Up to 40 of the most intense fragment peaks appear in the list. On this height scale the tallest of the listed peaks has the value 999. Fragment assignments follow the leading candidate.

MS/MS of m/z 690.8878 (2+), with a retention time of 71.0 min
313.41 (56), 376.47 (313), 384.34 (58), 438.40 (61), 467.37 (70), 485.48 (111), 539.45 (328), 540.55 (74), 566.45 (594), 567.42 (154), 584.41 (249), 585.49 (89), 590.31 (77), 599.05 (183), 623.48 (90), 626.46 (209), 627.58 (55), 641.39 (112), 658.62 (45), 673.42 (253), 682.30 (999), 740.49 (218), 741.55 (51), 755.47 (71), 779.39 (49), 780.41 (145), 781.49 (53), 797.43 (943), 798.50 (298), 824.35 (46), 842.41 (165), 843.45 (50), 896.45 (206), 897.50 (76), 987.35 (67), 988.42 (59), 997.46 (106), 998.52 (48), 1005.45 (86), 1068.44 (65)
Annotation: 376.47 -> y1 | 539.45 -> y2 | 626.46 -> y3 | 740.49 -> y4 | 797.43 -> y5 | 896.45 -> y6 | 997.46 -> y7 | 599.05 -> y9++ | 313.41 -> b3 | 384.34 -> b4 | 485.48 -> b5 | 584.41 -> b6 | 641.39 -> b7 | 755.47 -> b8 | 842.41 -> b9 | 1005.45 -> b10 | 779.39 -> y5-H2O | 780.41 -> y5-NH3 | 467.37 -> b5-H2O | 566.45 -> b6-H2O | 623.48 -> b7-H2O | 824.35 -> b9-H2O | 682.30 -> precursor-H2O++ | 540.55 -> y2 iso1 | 585.49 -> b6 iso1 | 627.58 -> y3 iso1 | 741.55 -> y4 iso1 | 781.49 -> y5-NH3 iso1 | 798.50 -> y5 iso1 | 843.45 -> b9 iso1 | 897.50 -> y6 iso1 | 998.52 -> y7 iso1
Suggested sequence: ALQATVGNSYK[TMT6plex]
Match confidence: 0.99
Formula: C58[13C]4H102N15[15N]O19
Matched intensity: 89%
Cleavages seen: 9 of 10
Source protein: Lysosome-associated membrane glycoprotein 1 (Lamp1, P11438)
Position in protein: 316-326
Order not fixed by the main ion series: A1-L2

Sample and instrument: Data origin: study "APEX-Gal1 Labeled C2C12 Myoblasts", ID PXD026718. The sample derives from Mus musculus. Sample conditions: strain: C2C12; material: myoblast cells; treatment: APEX-galectin-1 proximity labeling; extract: streptavidin enrichment of biotinylated proteins. Protease used: trypsin. Spectra were acquired by CID fragmentation; the instrument was Orbitrap Fusion. Fragments were measured at unit resolution, so match them within 0.5 m/z.